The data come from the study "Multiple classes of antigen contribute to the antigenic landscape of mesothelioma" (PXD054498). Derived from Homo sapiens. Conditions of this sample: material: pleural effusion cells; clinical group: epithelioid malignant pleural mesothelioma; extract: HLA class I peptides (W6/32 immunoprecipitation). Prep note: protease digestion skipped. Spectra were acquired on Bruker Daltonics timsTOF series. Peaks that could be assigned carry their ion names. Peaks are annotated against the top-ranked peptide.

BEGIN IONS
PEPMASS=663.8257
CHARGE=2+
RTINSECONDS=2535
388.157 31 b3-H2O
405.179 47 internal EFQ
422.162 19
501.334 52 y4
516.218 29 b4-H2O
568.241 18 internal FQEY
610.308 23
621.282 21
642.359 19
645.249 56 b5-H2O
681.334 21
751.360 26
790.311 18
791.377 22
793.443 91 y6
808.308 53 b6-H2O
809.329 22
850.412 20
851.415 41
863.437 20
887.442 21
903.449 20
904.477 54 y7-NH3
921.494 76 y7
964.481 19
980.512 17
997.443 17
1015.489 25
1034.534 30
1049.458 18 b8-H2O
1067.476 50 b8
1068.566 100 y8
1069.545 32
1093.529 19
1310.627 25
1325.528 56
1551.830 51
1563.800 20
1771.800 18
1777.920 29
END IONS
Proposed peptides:
  EEFQEYLQKL	99%
Molecular formula: C61H91N13O20; Calculated mass: 1325.6503 Da; Precursor mass error: -10.2 ppm; Matched intensity: 50%; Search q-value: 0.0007; From protein: Sorting nexin-14 (SNX14, Q9Y5W7); Location: 658-667; Order not fixed by the main ion series: E5-Y6, L7-Q8, K9-L10